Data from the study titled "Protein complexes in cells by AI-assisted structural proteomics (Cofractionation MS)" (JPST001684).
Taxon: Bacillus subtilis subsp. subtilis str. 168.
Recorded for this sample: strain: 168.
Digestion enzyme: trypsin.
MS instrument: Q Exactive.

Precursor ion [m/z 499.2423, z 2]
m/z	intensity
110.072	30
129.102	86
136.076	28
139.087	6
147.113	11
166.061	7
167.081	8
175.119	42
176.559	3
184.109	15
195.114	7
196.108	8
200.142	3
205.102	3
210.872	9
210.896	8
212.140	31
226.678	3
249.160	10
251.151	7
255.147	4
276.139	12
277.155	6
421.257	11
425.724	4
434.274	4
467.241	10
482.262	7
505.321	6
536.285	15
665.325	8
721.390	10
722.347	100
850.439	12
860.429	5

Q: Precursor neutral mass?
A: By the relation M = (m/z − 1.00728) × 2, M is 996.470 Da.

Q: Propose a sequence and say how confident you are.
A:
1. M[Oxidation]KGEDFVR (99%)

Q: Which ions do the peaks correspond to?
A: y1+ at 175.119 | b2-CH4SO+ at 212.140 | b2+ at 276.139 | y3+ at 421.257 | y7++ at 425.724 | precursor-CH4SO++ at 467.241 | y4+ at 536.285 | y5+ at 665.325 | y6+ at 722.347 | y7+ at 850.439

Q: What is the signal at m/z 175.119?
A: The peak at m/z 175.119 is assigned to y1+, which represents the last residue (R), charge 1+.

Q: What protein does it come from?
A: Methionyl-tRNA formyltransferase (fmt, P94463), residues 293 to 300.